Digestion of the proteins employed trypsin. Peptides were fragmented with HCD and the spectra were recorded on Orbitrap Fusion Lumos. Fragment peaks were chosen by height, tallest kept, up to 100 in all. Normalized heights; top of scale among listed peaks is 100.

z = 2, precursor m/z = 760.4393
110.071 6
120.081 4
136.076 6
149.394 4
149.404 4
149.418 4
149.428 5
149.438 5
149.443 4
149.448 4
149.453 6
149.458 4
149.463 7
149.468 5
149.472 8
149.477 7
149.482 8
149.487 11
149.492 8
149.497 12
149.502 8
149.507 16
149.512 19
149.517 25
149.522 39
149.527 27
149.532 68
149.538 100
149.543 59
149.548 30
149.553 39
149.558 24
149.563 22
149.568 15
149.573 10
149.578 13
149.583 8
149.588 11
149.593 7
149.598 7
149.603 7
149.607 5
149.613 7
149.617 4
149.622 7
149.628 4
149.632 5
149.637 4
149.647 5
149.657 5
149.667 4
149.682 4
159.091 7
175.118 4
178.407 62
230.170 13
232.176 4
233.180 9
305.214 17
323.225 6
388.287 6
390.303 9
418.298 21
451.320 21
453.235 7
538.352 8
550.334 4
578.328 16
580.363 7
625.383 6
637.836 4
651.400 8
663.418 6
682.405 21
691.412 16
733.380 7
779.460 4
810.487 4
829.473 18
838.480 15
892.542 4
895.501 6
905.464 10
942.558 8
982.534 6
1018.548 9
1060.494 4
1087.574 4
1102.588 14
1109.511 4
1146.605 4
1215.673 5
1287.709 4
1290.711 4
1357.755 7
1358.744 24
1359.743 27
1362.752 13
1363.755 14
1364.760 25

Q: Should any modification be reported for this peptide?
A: Yes, a TMTpro tag on the N-terminus, carbamidomethylation on C2 and a TMTpro tag on K8.

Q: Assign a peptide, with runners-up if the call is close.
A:
* [TMTpro]-LC[Carbamidomethyl]LFGSSK[TMTpro]	probable

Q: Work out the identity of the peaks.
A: 451.320 (y1) | 538.352 (y2) | 625.383 (y3) | 682.405 (y4) | 829.473 (y5) | 942.558 (y6) | 1102.588 (y7) | 418.298 (b1) | 578.328 (b2) | 691.412 (b3) | 838.480 (b4) | 895.501 (b5) | 982.534 (b6) | 390.303 (a1) | 550.334 (a2) | 663.418 (a3) | 810.487 (a4) | 120.081 (imm F) | 305.214 (cleaved tag)

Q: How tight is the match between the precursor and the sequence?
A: Computed m/z 760.4435, giving -5.6 ppm error.